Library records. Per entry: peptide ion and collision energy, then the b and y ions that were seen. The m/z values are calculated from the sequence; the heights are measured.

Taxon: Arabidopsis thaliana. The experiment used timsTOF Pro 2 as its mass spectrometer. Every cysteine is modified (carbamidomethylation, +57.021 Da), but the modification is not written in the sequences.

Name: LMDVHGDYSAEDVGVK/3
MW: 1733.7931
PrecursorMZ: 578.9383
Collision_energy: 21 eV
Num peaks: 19
298.647 59 b5^2
384.671 67 b7^2
402.271 37 y4
509.719 59 b9^2
517.298 40 y5
545.237 29 b10^2
609.758 37 b11^2
638.794 4 y12^2
646.341 24 y6
667.272 55 b12^2
688.328 49 y13^2
717.378 29 y7
745.842 100 y14^2
768.334 74 b7
804.410 13 y8
811.362 29 y15^2
931.398 38 b8
1018.430 26 b9
1139.521 18 y11

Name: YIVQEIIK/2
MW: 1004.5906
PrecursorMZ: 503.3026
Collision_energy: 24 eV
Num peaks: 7
277.155 74 b2
373.281 75 y3
502.324 70 y4
630.382 99 y5
729.451 100 y6
842.535 95 y7
859.492 47 b7

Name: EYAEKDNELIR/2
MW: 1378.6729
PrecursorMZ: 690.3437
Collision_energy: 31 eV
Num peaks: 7
293.113 20 b2
401.287 91 y3
530.330 100 y4
644.373 83 y5
736.315 79 b6
759.400 28 y6
1205.568 32 b10